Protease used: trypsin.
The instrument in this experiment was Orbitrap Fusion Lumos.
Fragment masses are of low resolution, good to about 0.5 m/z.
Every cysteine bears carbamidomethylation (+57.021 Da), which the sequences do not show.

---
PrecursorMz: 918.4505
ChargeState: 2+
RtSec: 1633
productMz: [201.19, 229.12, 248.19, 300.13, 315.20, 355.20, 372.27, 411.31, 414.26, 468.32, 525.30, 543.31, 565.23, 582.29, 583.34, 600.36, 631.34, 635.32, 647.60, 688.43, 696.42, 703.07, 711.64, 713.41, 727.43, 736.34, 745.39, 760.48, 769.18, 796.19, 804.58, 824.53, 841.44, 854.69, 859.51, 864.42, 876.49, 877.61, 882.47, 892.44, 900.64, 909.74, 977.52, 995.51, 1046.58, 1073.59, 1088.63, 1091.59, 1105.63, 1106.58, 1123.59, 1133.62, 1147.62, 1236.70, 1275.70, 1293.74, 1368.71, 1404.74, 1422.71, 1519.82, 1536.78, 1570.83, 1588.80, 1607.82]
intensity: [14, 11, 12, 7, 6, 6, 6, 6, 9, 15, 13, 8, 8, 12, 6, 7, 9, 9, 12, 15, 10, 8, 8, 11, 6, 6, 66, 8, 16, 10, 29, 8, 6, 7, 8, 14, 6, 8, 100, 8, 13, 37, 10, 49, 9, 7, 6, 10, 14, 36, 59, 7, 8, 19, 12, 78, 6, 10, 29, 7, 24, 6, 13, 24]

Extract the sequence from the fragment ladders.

The precursor at m/z 918.4505 with charge 2+ has a neutral mass of 1834.886 Da.

y-ion ladder, read starting at the C-terminus, from H2O plus a proton (19.018):
y2 248.19: +229.17 = a gap that fits D + N, or K/Q + T (order open)
y3 411.31: +163.12 = Y
y4 468.32: +57.01 = G
y5 631.34: +163.02 = Y
y6 688.43: +57.09 = G
y7 745.39: +56.96 = G
y8 882.47: +137.08 = H
y9 995.51: +113.04 = L/I
y10 1123.59: +128.08 = K/Q
y11 1236.70: +113.11 = L/I
y12 1293.74: +57.04 = G
y13 1422.71: +128.97 = E
y14 1536.78: +114.07 = N
y15 1607.82: +71.04 = A
From the last y ion up to MH+: 228.07 = a gap that fits D + L/I, or E + V, or M + P, or N + N (order open)

b ions: N-terminus first, starting mass one proton (1.007):
b2 229.12: +228.11 = a gap that fits D + L/I, or E + V, or M + P, or N + N (order open)
b3 300.13: +71.01 = A
b4 414.26: +114.13 = N
b5 543.31: +129.05 = E
b6 600.36: +57.05 = G
b7 713.41: +113.05 = L/I
b8 841.44: +128.03 = K/Q
b10 1091.59: +250.15 = a gap that fits H + L/I, or S + Y (order open)
b ion 1368.71: +277.12 = a gap that fits N + Y (order open)
b ion 1588.80: +220.09 = a gap that fits G + Y (order open)
From the last b ion to the whole peptide (MH+ - H2O): 229.08 = a gap that fits D + N, or K/Q + T (order open)

What the steps support is <gap 228.11>ANEGL(K/Q)LHGGYGY<gap 229.17>; they leave the rest open. Leu and Ile weigh the same, so both are written L.

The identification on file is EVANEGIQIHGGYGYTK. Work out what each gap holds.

The gap of 228.11 is EV, calculated 228.111.
The gap of 229.17 is TK, calculated 229.143.
Calculated mass 1834.885 Da; observed 1834.886 Da.

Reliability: 99%
Assigned peaks: y8 (882.47), y12 (1293.74), y7 (745.39), y10 (1123.59), y9 (995.51), prec-H2O(2+) (909.74), y10-NH3 (1106.58), y13 (1422.71), y15(2+) (804.58), y15 (1607.82), y14 (1536.78), y11 (1236.70), y14(2+) (769.18), y6 (688.43), y4 (468.32), y10-H2O (1105.63), a2 (201.19), y8-H2O (864.42), b15 (1588.80), b5-H2O (525.30), b6-H2O (582.29), y12(2+) (647.60), y2 (248.19), y12-H2O (1275.70), b7 (713.41), b2 (229.12), y13-H2O (1404.74), b10 (1091.59), b7-NH3 (696.42), y9-H2O (977.52), y5 (631.34), b4 (414.26), b5 (543.31), y13-H2O(2+) (703.07), b8-NH3 (824.53), b6 (600.36), b3 (300.13), b10-H2O (1073.59), y14-NH3 (1519.82), b8 (841.44), b15-H2O (1570.83), b13 (1368.71), y7-H2O (727.43), y3 (411.31)